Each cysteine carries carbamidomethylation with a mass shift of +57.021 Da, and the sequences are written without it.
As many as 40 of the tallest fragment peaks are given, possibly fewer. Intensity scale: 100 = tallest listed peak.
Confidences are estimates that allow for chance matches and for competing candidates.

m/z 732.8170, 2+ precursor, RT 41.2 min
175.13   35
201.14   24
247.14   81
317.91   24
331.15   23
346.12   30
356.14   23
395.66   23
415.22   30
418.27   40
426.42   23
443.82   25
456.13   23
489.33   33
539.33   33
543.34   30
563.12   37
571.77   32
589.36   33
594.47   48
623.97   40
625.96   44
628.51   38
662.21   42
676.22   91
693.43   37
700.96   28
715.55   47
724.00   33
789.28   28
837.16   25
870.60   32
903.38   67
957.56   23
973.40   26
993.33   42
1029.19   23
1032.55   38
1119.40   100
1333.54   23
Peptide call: MDVSENIEEDQR
Conf.: 0.99
Mods: none
Elemental formula: C57H93N17O26S
Calculated monoisotopic mass: 1463.6198 Da
Mass error: -0.3 ppm
Backbone bonds with an ion: 8 of 11
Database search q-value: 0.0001
Source protein: Translocation protein SEC63 homolog (sec63, Q6DGY6)
Protein's organism: Danio rerio
Ion assignments: y1 = 175.13, b2 = 247.14, a3 = 317.91, b3 = 346.12, y6²⁺ = 395.66, b4-H2O = 415.22, y3 = 418.27, y5 or b6 = 676.22, p-H2O²⁺ = 724.00, y6 or b7 = 789.28, y7 = 903.38, y8 = 1032.55, y9 = 1119.40, y11 = 1333.54

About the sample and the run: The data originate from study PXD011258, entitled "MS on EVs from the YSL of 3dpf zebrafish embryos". The sample is from Danio rerio. Sample details: material: extracellular vesicles. Protease for the digest: trypsin. For these measurements the instrument was LTQ Orbitrap and fragmentation was done by HCD. Fragment tolerance: 0.5 m/z.